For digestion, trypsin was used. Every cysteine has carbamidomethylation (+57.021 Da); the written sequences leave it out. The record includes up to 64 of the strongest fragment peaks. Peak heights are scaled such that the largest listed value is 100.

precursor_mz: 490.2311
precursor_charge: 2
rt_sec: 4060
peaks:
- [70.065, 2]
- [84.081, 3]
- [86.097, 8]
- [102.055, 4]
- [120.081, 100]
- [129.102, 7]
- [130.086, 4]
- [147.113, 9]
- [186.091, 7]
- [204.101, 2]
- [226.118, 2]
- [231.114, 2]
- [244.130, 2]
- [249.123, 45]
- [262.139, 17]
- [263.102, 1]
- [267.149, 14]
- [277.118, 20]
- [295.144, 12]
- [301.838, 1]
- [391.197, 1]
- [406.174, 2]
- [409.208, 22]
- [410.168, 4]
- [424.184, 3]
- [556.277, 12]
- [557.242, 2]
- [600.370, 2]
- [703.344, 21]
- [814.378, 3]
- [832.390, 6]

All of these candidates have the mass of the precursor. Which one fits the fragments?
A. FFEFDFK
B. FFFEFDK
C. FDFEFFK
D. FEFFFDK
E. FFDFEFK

Best fit: D
Per candidate, the matched b and y ions number 6 for A, 5 for B, 4 for C, 8 for D and 5 for E.

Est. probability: 99%
Annotated peaks: 120.08 imm. F | 249.12 a2 | 409.21 y3 | 703.34 y5 | 277.12 b2 | 262.14 y2 | 267.15 FF-28 internal | 295.14 FF internal | 556.28 y4 | 147.11 y1 | 129.10 y1-18 | 832.39 y6 | 102.06 imm. E | 130.09 y1-17 | 410.17 FFD internal | 84.08 imm. K-17 | 424.18 b3 | 814.38 y6-18 | 244.13 y2-18 | 406.17 b3-18 | 557.24 FFFD internal | 263.10 FD internal | 391.20 y3-18